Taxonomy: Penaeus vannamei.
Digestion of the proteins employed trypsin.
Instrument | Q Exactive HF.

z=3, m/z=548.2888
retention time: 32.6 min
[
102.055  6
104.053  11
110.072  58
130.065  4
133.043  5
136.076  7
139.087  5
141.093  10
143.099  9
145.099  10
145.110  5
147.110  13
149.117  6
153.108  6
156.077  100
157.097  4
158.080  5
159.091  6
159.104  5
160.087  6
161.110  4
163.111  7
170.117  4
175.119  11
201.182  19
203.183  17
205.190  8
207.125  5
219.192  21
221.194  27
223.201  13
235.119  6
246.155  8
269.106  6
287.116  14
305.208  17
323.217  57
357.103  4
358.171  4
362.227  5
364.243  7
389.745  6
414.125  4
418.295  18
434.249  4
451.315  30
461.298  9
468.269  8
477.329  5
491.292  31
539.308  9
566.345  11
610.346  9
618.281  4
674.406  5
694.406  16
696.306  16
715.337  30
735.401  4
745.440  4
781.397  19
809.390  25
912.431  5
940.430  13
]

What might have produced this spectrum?
(+304.21)-IEFPHPNEEAR (prob. 0.99)

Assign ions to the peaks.
110.07 -> imm(H); 715.34 -> y6; 418.30 -> b1; 694.41 -> b3; 175.12 -> y1; 246.16 -> y2; 102.06 -> imm(E); 618.28 -> y5; 358.17 -> y6++

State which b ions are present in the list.
b1 and b3.

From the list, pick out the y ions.
y1, y2, y5 and y6.

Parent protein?
AAA+ ATPase domain-containing protein (C7M84_010972, A0A3R7PLW6), residues 340 to 350.